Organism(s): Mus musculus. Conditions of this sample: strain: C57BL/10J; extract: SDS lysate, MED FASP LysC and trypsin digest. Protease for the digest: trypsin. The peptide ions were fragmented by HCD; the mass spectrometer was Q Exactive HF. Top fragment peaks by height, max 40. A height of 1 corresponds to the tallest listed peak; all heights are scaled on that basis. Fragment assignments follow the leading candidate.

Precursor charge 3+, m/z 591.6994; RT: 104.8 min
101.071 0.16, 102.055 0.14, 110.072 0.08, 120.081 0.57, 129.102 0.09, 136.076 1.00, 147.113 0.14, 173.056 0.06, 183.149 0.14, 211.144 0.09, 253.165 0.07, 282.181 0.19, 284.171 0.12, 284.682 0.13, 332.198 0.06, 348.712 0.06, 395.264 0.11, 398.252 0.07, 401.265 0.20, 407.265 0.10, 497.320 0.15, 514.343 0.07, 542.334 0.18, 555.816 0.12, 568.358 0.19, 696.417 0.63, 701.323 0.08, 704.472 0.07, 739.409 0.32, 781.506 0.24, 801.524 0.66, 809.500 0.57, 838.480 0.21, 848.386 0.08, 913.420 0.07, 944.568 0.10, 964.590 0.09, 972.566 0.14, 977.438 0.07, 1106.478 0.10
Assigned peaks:
mz,ion
147.11,y1
407.27,y3
704.47,y6
801.52,y7
401.27,y7^2
964.59,y8
398.25,b3
497.32,b4
568.36,b5
284.68,b5^2
696.42,b6
348.71,b6^2
809.50,b7
972.57,b8
129.10,y1-18
253.17,b2-17
781.51,a7
944.57,a8
183.15,internal PI-28
211.14,internal PI
282.18,internal PIA
332.20,internal AIF
395.26,internal PIAI
542.33,internal PIAIF
101.07,immonium Q
120.08,immonium F
136.08,immonium Y
Candidates, best first:
1) RLQVAQLYPIAIFIK: 0.99
PTMs: none; Precursor error: +2.9 ppm; Share of listed intensity explained: 80%; Cleavages seen: 9 of 14; Observed mass: 1772.076 Da